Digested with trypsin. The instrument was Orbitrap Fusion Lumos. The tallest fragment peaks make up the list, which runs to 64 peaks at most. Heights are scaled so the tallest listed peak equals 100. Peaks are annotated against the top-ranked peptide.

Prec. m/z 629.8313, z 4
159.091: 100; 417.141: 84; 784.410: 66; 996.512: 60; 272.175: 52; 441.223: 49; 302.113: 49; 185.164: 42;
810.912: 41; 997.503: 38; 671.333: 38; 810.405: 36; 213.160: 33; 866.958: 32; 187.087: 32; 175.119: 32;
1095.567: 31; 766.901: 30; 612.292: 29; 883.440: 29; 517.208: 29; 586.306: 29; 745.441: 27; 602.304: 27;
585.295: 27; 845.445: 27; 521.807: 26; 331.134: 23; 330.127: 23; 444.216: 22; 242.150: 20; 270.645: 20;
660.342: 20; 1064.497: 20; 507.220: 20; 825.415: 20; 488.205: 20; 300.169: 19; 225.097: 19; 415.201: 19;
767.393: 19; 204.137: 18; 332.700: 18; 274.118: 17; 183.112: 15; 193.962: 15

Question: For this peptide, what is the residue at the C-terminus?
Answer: R (arginine).

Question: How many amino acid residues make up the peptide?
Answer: 22 residues long.

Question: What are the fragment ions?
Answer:
y1: 175.119
y4++: 270.645
y3: 441.223
y11++: 660.342
b6: 671.333
y13++: 766.901
b7-NH3: 767.393
b7: 784.410
y14++: 810.405
y14++ isotope: 810.912
y15++: 866.958
y7: 883.440
y8: 996.512
y9: 1095.567

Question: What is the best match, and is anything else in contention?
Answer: KLQEDGLLSNVSHVIVDEVHER
Probability correct: 99%

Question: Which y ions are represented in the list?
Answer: y1, y3, y4, y7, y8, y9, y11, y13, y14 and y15.

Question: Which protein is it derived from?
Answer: ATP-dependent RNA helicase DHX29 (DHX29, Q7Z478), residues 686 to 707.